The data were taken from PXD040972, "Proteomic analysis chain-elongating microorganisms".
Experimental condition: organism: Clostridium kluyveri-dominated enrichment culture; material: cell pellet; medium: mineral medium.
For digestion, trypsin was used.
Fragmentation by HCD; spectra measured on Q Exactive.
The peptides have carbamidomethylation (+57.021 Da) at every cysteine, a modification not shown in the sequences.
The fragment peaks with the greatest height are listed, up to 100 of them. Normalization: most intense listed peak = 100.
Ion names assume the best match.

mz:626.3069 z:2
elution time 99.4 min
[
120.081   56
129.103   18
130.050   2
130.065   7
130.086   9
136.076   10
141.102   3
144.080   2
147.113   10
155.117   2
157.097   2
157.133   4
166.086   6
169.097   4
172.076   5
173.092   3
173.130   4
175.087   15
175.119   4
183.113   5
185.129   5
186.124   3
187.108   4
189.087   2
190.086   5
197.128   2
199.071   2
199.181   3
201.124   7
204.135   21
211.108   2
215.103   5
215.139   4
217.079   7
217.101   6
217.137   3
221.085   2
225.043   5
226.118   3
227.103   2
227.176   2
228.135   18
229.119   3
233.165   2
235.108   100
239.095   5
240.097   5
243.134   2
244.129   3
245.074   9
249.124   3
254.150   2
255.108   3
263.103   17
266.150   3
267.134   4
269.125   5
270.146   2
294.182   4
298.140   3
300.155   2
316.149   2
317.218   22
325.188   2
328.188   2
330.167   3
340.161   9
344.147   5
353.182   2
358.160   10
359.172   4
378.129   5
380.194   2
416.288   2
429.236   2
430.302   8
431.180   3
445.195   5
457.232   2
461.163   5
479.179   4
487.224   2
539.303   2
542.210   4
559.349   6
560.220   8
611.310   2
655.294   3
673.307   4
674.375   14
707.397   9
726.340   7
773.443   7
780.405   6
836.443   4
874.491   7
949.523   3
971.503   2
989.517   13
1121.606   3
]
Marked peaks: imm. F 120.081, y1-H2O 129.103, y1-NH3 130.086, y1 147.113, int TV-CO 173.130, int TV-H2O 183.113, y2-H2O 186.124, y2-NH3 187.108, int IL-CO 199.181, int TV 201.124, y2 204.135, int VD 215.103, int EI-CO 215.139, int IL 227.176, a2 235.108, int EI 243.134, b2 263.103, int DTV-H2O 298.140, int DTV 316.149, y3 317.218, int VDE 344.147, int DEI 358.160, b3 378.129, y8-NH3²⁺ 429.236, y4 430.302, int DTVD 431.180, int TVDE 445.195, int VDEI 457.232, b4-H2O 461.163, b4 479.179, y5 559.349, y6 674.375, y7 773.443, y8 874.491, y9-H2O 971.503, y9 989.517
Suggested sequence: DFDTVDEILGK
Match confidence: very strong
PTMs: none; Elemental formula: C55H86N12O21; Calculated monoisotopic mass: 1250.6030 Da; Matched intensity: 60%; Precursor neutral mass: 1250.599 Da